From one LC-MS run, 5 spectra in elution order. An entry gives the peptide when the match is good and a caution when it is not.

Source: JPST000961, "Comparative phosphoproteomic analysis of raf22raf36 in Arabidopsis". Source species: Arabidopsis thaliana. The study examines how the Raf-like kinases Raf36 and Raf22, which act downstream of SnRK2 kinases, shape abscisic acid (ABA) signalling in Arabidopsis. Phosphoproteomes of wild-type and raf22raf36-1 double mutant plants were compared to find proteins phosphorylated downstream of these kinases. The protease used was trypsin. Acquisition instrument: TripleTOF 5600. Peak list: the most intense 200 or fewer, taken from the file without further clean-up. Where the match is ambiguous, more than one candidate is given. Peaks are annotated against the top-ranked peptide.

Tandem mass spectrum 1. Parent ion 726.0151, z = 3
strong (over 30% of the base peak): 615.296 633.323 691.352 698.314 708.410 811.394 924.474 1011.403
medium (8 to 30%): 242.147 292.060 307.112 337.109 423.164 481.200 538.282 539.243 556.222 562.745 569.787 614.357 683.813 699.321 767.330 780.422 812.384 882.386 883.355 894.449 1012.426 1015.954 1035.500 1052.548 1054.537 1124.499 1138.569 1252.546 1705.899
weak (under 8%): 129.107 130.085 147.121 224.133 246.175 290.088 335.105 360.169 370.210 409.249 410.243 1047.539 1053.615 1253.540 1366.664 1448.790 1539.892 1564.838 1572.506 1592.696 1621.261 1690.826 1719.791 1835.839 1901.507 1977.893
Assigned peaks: 130.085 y1-NH3, 409.249 y3, 538.282 y4, 562.745 b10++, 698.314 y5, 699.321 y5 iso1, 767.330 b7, 811.394 y6, 924.474 y7, 1011.403 b9, 1035.500 y8-NH3, 1052.548 y8, 1124.499 b10, 1252.546 b11, 1253.540 b11 iso1
Assignment: DGQHLSEDELQLLC[+57.0215]EYVK
Probability: 90%
Precursor neutral mass: 2175.023 Da

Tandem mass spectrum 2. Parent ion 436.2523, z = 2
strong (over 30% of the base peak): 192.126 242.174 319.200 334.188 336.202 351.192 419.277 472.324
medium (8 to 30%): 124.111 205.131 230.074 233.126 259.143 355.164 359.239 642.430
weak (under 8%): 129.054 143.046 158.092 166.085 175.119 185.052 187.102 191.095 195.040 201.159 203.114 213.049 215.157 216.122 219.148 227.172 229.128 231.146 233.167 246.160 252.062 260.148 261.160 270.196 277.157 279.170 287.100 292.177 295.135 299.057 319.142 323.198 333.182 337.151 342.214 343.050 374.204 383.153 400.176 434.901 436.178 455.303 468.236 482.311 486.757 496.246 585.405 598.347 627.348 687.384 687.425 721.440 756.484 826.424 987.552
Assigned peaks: 158.092 y1-NH3, 175.119 y1, 229.128 y2-NH3, 246.160 y2, 287.100 b3, 342.214 y3-NH3, 359.239 y3, 383.153 b4-NH3, 400.176 b4, 455.303 y4-NH3, 472.324 y4, 496.246 b5-NH3, 585.405 y5
Assignment: NGDLLIAR
Probability: 45%
Not ruled out: NDGLLIAR [45%]
These differ by one swap of neighbours.
Precursor neutral mass: 870.490 Da

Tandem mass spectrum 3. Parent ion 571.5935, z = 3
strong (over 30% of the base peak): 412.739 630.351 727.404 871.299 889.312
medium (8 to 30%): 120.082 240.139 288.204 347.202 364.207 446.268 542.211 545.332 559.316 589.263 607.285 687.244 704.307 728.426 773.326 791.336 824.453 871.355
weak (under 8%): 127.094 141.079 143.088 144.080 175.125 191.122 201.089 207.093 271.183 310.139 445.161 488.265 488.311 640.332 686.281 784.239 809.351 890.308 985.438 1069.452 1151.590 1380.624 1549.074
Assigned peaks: 120.082 immonium F, 288.204 y2, 364.207 y7++, 412.739 y8++, 445.161 b7++, 542.211 b9++, 559.316 y5, 589.263 b5-H3PO4, 630.351 y6, 687.244 b5, 704.307 b6-H3PO4, 727.404 y7, 791.336 b7-H3PO4, 824.453 y8, 871.299 b7-H2O, 889.312 b7, 890.308 b7 iso1, 985.438 b9-H3PO4
Assignment: TRS[+79.9663]FDDSPPAAAELR
Probability: 55%
Not ruled out: T[+79.9663]RSFDDSPPAAAELR [45%]
The peaks do not settle the modification site.
Precursor neutral mass: 1711.759 Da

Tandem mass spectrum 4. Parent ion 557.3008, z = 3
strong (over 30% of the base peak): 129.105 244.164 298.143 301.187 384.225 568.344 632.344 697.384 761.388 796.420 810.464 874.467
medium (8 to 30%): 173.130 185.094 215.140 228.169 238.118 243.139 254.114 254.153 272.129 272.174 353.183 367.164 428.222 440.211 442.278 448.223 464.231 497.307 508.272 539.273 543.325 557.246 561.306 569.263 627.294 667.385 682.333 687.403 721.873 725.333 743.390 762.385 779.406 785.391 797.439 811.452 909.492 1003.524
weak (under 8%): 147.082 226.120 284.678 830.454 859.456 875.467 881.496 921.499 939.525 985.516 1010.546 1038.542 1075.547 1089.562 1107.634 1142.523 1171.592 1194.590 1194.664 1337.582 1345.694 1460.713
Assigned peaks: 185.094 internal PS, 228.169 b2, 244.164 y2, 301.187 y3, 384.225 y4-CH4SO, 440.211 internal PSSPA, 448.223 y4, 497.307 y5-CH4SO, 561.306 y5, 568.344 y6-CH4SO, 632.344 y6, 667.385 b7, 697.384 y7-CH4SO, 721.873 y14++, 743.390 y7-H2O, 761.388 y7, 762.385 y7 iso1, 779.406 b8-NH3, 796.420 b8, 874.467 y8, 875.467 y8 iso1, 909.492 b9, 985.516 y9-H2O, 1003.524 y9, 1010.546 a10, 1038.542 b10, 1171.592 y11, 1345.694 y13
Assignment: VKPSSPAELEALM[+15.9949]GPK
Probability: 99%
Precursor neutral mass: 1668.881 Da

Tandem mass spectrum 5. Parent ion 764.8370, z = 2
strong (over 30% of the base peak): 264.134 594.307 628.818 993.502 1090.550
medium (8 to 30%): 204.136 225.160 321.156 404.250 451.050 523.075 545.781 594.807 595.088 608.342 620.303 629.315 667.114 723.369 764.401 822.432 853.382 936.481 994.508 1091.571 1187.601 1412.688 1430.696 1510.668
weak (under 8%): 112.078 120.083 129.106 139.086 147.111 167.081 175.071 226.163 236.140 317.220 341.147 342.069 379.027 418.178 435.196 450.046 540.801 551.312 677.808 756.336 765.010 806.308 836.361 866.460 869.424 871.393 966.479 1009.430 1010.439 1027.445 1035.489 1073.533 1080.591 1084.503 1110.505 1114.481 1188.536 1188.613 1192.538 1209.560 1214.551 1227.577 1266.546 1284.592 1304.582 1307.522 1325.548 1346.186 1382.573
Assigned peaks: 120.083 immonium F, 147.111 y1, 175.071 b2, 204.136 y2, 317.220 y3, 341.147 b4-H3PO4, 342.069 b3, 404.250 y4, 545.781 y11++, 551.312 y5, 594.307 y12++, 594.807 y12++ iso1, 608.342 y6, 628.818 y13-H3PO4++, 629.315 y13-H3PO4++ iso1, 677.808 y13++, 723.369 y7, 756.336 p-NH3++, 806.308 b8, 822.432 y8, 936.481 y9, 993.502 y10, 994.508 y10 iso1, 1027.445 b11-H3PO4, 1073.533 y11-NH3, 1090.550 y11, 1114.481 b12-H3PO4, 1187.601 y12, 1188.613 y12 iso1, 1227.577 b13-H3PO4, 1284.592 b14-H3PO4, 1307.522 b13-H2O, 1325.548 b13, 1382.573 b14
Assignment: SSS[+79.9663]PPGNVDGFSIGK
Probability: 99%
Precursor neutral mass: 1527.659 Da